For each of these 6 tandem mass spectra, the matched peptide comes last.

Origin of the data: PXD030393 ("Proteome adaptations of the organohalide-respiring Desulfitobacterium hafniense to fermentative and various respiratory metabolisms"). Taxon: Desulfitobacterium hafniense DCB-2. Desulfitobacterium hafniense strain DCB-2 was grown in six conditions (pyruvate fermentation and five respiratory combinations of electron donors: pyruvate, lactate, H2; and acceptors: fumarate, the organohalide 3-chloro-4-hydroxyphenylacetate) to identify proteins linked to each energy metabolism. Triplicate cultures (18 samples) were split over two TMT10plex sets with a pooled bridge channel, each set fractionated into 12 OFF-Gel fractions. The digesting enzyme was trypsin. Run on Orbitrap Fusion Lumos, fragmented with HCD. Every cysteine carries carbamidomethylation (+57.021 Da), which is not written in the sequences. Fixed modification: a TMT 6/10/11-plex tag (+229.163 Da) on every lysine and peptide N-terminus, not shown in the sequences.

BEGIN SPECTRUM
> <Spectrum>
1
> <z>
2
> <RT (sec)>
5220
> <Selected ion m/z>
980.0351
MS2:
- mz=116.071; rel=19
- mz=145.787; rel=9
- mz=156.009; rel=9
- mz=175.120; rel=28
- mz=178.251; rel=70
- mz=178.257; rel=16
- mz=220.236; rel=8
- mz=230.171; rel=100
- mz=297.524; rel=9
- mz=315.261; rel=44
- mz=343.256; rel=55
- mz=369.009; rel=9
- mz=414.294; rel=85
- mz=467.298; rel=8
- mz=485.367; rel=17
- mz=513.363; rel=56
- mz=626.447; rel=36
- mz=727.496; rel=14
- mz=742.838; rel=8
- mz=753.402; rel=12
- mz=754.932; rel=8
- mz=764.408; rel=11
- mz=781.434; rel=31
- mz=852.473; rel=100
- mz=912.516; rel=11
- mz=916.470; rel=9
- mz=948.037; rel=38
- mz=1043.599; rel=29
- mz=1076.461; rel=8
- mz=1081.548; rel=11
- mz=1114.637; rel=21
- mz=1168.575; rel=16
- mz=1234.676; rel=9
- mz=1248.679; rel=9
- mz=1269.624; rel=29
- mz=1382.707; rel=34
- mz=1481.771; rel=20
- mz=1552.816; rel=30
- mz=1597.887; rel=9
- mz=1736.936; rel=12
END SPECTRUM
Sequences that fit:
#1 IAVLTSGGDAPGM[+15.9949]NAAIR (90%)
Calculated mass: 1958.0458 Da
Precursor mass error: +5.0 ppm
Cleavages seen: 8 of 17
Precursor neutral mass: 1958.056 Da
Assignments: y1 at 175.12 | y9 at 916.47 | b1 at 343.26 | b2 at 414.29 | b3 at 513.36 | b4 at 626.45 | b5 at 727.50 | b9 at 1043.60 | b10 at 1114.64 | y8-CH4SO at 781.43 | y9-CH4SO at 852.47 | y12-CH4SO at 1081.55 | y13-CH4SO at 1168.58 | y14-CH4SO at 1269.62 | y15-CH4SO at 1382.71 | y16-CH4SO at 1481.77 | y17-CH4SO at 1552.82 | a1 at 315.26 | a3 at 485.37 | p-CH4SO^2 at 948.04 | tag ion at 230.17

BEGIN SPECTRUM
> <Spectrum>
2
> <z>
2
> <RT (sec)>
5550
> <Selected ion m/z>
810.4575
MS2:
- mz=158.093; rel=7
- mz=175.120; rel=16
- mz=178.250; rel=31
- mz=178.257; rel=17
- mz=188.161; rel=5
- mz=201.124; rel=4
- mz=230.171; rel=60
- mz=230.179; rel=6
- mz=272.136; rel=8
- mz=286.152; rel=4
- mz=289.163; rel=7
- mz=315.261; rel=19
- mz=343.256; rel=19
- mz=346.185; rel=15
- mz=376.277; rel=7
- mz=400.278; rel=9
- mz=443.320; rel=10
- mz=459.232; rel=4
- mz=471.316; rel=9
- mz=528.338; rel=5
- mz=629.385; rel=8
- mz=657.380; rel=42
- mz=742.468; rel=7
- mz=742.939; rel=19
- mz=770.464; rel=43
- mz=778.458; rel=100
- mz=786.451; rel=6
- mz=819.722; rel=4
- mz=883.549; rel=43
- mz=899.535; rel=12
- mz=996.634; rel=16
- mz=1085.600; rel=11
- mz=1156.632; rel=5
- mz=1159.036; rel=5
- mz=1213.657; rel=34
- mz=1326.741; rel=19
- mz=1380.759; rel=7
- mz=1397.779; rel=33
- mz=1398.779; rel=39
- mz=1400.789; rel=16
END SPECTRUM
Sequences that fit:
#1 LGAGEILLTSM[+15.9949]NR (99%)
Calculated mass: 1618.8915 Da
Precursor mass error: +5.5 ppm
Cleavages seen: 10 of 12
Precursor neutral mass: 1618.900 Da
Assignments: y1 at 175.12 | y2 at 289.16 | b1 at 343.26 | b2 at 400.28 | b3 at 471.32 | b4 at 528.34 | b5 at 657.38 | b6 at 770.46 | b7 at 883.55 | b8 at 996.63 | y1-NH3 at 158.09 | y2-NH3 at 272.14 | y4-CH4SO at 459.23 | y7-CH4SO at 786.45 | y8-CH4SO at 899.54 | y10-CH4SO at 1085.60 | y11-CH4SO at 1156.63 | y12-CH4SO at 1213.66 | a1 at 315.26 | a3 at 443.32 | a5 at 629.39 | a6 at 742.47 | p-CH4SO^2 at 778.46 | tag ion at 230.17

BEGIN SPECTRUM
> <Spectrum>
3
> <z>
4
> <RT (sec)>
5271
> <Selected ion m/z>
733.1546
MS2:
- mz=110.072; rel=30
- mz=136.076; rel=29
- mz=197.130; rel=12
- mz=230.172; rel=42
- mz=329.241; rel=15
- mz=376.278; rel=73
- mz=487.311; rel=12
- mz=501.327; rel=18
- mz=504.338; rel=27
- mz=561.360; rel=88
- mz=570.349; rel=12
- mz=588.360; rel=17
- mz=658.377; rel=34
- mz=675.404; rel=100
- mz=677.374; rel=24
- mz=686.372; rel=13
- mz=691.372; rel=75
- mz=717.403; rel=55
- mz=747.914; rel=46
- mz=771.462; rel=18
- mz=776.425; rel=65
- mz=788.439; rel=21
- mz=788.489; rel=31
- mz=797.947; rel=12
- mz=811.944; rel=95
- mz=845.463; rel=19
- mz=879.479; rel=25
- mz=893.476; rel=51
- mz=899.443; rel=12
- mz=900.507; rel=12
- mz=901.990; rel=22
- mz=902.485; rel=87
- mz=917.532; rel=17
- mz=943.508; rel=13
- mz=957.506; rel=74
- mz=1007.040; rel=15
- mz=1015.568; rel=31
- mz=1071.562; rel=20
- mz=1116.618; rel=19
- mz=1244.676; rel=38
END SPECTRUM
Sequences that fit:
#1 VTASEAGGITQHIGAYQVEINGQK (99%)
Calculated mass: 2928.5711 Da
Precursor mass error: +6.2 ppm
Cleavages seen: 22 of 23
Precursor neutral mass: 2928.589 Da
Assignments: y1 at 376.28 | y2 at 504.34 | y3 at 561.36 | y4 at 675.40 | y5 at 788.49 | y6 at 917.53 | b1 at 329.24 | b3 at 501.33 | b4 at 588.36 | b5 at 717.40 | b6 at 788.44 | b7 at 845.46 | b8 at 902.49 | b9 at 1015.57 | b10 at 1116.62 | b11 at 1244.68 | b12^2 at 691.37 | b13^2 at 747.91 | b14^2 at 776.43 | b15^2 at 811.94 | b16^2 at 893.48 | b17^2 at 957.51 | b18^2 at 1007.04 | b19^2 at 1071.56 | y2-NH3 at 487.31 | y4-NH3 at 658.38 | y5-NH3 at 771.46 | y6-NH3 at 900.51 | b4-H2O at 570.35 | H immonium at 110.07 | Y immonium at 136.08 | tag ion at 230.17

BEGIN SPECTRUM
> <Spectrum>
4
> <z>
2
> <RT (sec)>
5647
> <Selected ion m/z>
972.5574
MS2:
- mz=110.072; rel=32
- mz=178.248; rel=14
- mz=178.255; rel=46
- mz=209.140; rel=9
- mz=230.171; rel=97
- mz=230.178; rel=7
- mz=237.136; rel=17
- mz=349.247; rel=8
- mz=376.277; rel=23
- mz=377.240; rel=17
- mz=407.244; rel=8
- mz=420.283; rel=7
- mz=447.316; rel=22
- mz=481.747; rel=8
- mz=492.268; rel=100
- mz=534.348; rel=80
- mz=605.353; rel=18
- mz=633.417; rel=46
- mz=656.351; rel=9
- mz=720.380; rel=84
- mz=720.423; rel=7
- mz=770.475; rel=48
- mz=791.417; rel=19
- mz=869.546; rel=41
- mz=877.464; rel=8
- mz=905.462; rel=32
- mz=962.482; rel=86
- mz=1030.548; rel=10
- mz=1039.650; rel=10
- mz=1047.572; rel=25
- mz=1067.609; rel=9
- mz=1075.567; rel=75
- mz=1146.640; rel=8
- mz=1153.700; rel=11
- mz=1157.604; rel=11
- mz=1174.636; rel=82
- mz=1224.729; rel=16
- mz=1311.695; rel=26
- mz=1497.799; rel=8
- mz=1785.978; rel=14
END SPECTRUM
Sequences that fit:
#1 FDIDANGIVHVSAK (99%)
Calculated mass: 1943.0882 Da
Precursor mass error: +6.2 ppm
Cleavages seen: 13 of 13
Precursor neutral mass: 1943.100 Da
Assignments: y1 at 376.28 | y2 at 447.32 | y3 at 534.35 | y4 at 633.42 | y5 at 770.48 | y6 at 869.55 | y8 at 1039.65 | y9 at 1153.70 | y10 at 1224.73 | b1 at 377.24 | b2 at 492.27 | b3 at 605.35 | b4 at 720.38 | b5 at 791.42 | b6 at 905.46 | b7 at 962.48 | b8 at 1075.57 | b9 at 1174.64 | b10 at 1311.70 | b10^2 at 656.35 | b12 at 1497.80 | b9-NH3 at 1157.60 | a1 at 349.25 | a6 at 877.46 | a8 at 1047.57 | a9 at 1146.64 | VH-CO internal at 209.14 | VH internal at 237.14 | GIVH internal at 407.24 | H immonium at 110.07 | tag ion at 230.17

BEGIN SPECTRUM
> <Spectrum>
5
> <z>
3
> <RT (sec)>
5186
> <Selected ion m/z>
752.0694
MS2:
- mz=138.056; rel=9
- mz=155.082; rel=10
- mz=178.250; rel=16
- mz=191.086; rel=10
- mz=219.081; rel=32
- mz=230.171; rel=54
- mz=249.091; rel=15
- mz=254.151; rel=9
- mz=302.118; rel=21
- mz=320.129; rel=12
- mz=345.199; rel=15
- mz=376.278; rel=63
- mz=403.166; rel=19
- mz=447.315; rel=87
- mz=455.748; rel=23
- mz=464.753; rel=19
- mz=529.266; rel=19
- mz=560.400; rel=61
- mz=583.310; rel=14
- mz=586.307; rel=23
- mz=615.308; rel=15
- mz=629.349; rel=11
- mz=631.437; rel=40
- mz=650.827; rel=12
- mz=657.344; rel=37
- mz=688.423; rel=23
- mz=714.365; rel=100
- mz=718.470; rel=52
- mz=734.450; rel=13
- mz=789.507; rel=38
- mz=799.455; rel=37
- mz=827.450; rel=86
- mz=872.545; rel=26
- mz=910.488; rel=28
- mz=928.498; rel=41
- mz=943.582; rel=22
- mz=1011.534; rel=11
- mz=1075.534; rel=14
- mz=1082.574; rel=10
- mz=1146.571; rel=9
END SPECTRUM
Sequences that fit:
#1 DGPSAGITM[+15.9949]ATAM[+15.9949]ASALAK (99%)
Calculated mass: 2253.1751 Da
Precursor mass error: +5.0 ppm
Cleavages seen: 14 of 18
Precursor neutral mass: 2253.186 Da
Assignments: y1 at 376.28 | y2 at 447.32 | y3 at 560.40 | y4 at 631.44 | y5 at 718.47 | y6 at 789.51 | b1 at 345.20 | b4 at 586.31 | b5 at 657.34 | b6 at 714.37 | b7 at 827.45 | b8 at 928.50 | b9 at 1075.53 | b10 at 1146.57 | y7-CH4SO at 872.55 | y8-CH4SO at 943.58 | b8-H2O at 910.49 | b9-CH4SO at 1011.53 | b10-CH4SO at 1082.57 | a5 at 629.35 | a7 at 799.46 | GP internal at 155.08 | M[+15.9949]A-CO internal at 191.09 | M[+15.9949]A internal at 219.08 | TM[+15.9949] internal at 249.09 | TM[+15.9949]A-H2O internal at 302.12 | TM[+15.9949]A internal at 320.13 | tag ion at 230.17

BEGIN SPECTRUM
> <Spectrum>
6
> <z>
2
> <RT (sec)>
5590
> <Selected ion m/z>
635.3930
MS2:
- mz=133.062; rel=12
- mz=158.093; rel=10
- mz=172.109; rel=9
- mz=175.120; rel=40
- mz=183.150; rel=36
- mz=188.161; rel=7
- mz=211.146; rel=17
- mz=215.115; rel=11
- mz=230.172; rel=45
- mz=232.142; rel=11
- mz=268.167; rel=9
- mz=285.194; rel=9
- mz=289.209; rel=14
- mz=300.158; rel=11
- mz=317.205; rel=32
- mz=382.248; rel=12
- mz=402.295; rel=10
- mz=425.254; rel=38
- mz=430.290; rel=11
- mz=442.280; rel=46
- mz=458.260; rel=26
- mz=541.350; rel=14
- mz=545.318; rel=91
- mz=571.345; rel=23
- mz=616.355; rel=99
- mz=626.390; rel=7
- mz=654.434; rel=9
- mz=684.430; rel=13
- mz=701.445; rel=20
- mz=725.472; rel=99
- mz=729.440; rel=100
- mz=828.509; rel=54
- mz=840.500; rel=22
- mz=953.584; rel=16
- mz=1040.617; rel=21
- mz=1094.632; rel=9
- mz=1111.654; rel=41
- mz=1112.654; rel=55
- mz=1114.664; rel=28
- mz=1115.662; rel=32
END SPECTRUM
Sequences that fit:
#1 SIDAIVPIGR (99%)
Calculated mass: 1268.7655 Da
Precursor mass error: +4.7 ppm
Cleavages seen: 8 of 9
Precursor neutral mass: 1268.771 Da
Assignments: y1 at 175.12 | y2 at 232.14 | y4 at 442.28 | y5 at 541.35 | y6 at 654.43 | y7 at 725.47 | y8 at 840.50 | y9 at 953.58 | b1 at 317.21 | b2 at 430.29 | b3 at 545.32 | b4 at 616.36 | b5 at 729.44 | b6 at 828.51 | y1-NH3 at 158.09 | y2-NH3 at 215.12 | y4-NH3 at 425.25 | a1 at 289.21 | a2 at 402.30 | a5 at 701.45 | p-H2O^2 at 626.39 | PI-CO internal at 183.15 | PI internal at 211.15 | PIG internal at 268.17 | IDA internal at 300.16 | tag ion at 230.17